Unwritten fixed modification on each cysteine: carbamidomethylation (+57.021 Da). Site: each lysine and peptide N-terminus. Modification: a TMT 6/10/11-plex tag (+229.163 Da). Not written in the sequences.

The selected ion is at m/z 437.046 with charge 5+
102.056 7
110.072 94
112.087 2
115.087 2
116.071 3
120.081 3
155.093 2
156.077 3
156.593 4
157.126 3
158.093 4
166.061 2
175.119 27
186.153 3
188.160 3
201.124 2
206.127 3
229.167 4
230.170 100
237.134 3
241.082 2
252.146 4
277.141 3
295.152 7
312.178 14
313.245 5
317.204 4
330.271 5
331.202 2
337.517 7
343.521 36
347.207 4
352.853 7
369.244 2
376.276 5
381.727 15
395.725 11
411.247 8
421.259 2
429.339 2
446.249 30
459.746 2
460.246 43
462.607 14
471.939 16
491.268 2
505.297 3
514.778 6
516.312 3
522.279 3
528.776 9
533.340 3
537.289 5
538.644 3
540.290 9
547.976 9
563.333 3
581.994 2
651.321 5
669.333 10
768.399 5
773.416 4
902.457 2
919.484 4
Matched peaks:
| m/z | ion |
|---|---|
| 175.119 | y1 +R |
| 312.178 | y2 +H |
| 156.593 | y2^2 |
| 411.247 | y3 +V |
| 206.127 | y3^2 |
| 540.290 | y4 +E |
| 669.333 | y5 +E |
| 768.399 | y6 +V |
| 563.333 | y7^2 +K |
| 533.340 | b2 +RF |
| 331.202 | b3^2 +Q |
| 395.725 | b4^2 +E |
| 919.484 | b5 +E |
| 460.246 | b5^2 |
| 528.776 | b6^2 +H |
| 352.853 | b6^3 |
| 471.939 | b7^3 +K |
| 547.976 | b9^3 +VE |
| 158.093 | y1-NH3 |
| 295.152 | y2-NH3 |
| 522.279 | y4-H2O |
| 651.321 | y5-H2O |
| 516.312 | b2-NH3 |
| 773.416 | b4-NH3 |
| 902.457 | b5-NH3 |
| 237.134 | int. VH |
| 102.056 | immonium E |
| 110.072 | immonium H |
| 112.087 | immonium R-NH3 |
| 120.081 | immonium F |
| 230.170 | whole tag |
Potential peptides:
1) RFQEEHKVEEVHR	0.99
Mods: only the fixed ones; Backbone bonds with an ion: 11 of 12; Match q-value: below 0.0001; Taxon: Mus musculus; Precursor neutral mass: 2180.194 Da; Stretches of unproven order: R1-F2

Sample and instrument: organism=Mus musculus. Experimental condition: material: skeletal muscle. The proteins were cleaved with trypsin. Tandem mass spectra were obtained on Q Exactive HF.